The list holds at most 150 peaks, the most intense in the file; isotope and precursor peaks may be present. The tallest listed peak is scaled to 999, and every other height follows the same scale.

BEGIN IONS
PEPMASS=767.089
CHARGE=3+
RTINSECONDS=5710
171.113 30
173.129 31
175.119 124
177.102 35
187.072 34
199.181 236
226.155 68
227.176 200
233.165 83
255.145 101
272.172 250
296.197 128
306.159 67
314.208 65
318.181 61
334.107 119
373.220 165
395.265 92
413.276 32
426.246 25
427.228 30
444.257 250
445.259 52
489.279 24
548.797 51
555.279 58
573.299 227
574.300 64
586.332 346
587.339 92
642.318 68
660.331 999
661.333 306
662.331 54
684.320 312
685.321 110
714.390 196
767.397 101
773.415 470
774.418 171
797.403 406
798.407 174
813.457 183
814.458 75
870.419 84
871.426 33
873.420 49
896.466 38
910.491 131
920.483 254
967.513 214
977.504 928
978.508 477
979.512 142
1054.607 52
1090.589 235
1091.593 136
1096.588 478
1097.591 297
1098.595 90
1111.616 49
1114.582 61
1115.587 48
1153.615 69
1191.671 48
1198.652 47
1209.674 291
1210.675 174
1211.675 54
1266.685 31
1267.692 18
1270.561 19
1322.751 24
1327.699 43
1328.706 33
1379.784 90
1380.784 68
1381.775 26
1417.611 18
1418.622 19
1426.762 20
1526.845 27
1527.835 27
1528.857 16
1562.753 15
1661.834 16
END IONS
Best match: ILSVPKVDDEILGFISEATPR [almost certain, 99%]
Chemical formula: C104H171N25O33
Protein match: Lamina-associated polypeptide 2, isoforms alpha/zeta (Tmpo, Q61033)
Residues: 529-549
Species: Mus musculus
Precursor neutral mass: 2298.245 Da
Annotation: int. LG = 171.113 | y1 = 175.119 | a2 = 199.181 | int. PK = 226.155 | b2 = 227.176 | y2-NH3 = 255.145 | y2 = 272.172 | b3-H2O = 296.197 | b3 = 314.208 | int. LGF = 318.181 | y3 = 373.220 | b4-H2O = 395.265 | b4 = 413.276 | y4-H2O = 426.246 | y4-NH3 = 427.228 | y4 = 444.257 | y4 13C = 445.259 | b10++ = 548.797 | int. PKVDD = 555.279 | y5 = 573.299 | y5 13C = 574.300 | y6-H2O = 642.318 | y6 = 660.331 | y6 13C = 661.333 | y6 13C2 = 662.331 | int. PKVDDE = 684.320 | int. PKVDDE 13C = 685.321 | y7 = 773.415 | y7 13C = 774.418 | y8 = 920.483 | y9 = 977.504 | y9 13C = 978.508 | y9 13C2 = 979.512 | y10 = 1090.589 | y10 13C = 1091.593 | b10 = 1096.588 | b10 13C = 1097.591 | b10 13C2 = 1098.595 | b11-H2O = 1191.671 | b11 = 1209.674 | b11 13C = 1210.675 | b11 13C2 = 1211.675 | b12 = 1322.751 | b13 = 1379.784 | b13 13C = 1380.784 | b14 = 1526.845 | y15 = 1661.834

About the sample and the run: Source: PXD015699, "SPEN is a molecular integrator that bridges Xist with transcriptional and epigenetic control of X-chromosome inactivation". Sample source (organism): Mus musculus. Experimental condition: material: nuclear extract; extract: GFP-trap immunoprecipitate. The peptides result from digestion with trypsin. Data were collected with HCD fragmentation on Q Exactive HF-X.